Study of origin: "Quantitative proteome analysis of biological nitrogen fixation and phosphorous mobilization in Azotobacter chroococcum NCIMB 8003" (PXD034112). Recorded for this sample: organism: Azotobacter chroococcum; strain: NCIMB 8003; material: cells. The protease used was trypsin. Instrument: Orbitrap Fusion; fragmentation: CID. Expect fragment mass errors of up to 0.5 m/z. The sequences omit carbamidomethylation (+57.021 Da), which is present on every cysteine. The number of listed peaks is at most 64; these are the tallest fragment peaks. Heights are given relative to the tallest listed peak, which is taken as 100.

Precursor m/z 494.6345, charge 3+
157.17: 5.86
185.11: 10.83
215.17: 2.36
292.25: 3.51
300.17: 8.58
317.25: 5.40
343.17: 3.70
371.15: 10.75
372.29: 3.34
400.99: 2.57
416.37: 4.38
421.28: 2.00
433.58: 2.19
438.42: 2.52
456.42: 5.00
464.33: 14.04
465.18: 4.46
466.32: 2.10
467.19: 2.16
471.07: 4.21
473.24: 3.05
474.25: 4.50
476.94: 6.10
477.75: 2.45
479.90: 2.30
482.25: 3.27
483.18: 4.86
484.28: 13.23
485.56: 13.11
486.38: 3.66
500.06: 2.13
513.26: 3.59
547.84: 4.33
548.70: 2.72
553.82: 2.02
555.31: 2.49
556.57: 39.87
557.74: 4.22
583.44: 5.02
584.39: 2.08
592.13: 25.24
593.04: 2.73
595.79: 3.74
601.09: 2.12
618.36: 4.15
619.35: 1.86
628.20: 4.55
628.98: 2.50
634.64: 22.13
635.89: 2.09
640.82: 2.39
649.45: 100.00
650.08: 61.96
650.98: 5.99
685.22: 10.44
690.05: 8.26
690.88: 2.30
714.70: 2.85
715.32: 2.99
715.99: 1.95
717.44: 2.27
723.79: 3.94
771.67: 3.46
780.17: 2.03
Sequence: ALDAIAPLVEVKSR
Certainty: 99%
Modified residues: none
Chemical formula: C66H116N18O20
Theoretical neutral mass: 1480.8613 Da
Matched intensity: 46%
Cleavages seen: 7 of 13
Residues the ladder does not order: A1-L2, P7-L8, E10-R14
What each peak is: b_2 185.11 | b_3 300.17 | b_4 371.15 | y_8^2 464.33 | b_5 484.28 | b_6 555.31 | y_10^2 556.57 | y_11^2 592.13 | y_5 618.36 | y_5+i 619.35 | y_12^2 649.45 | y_6 717.44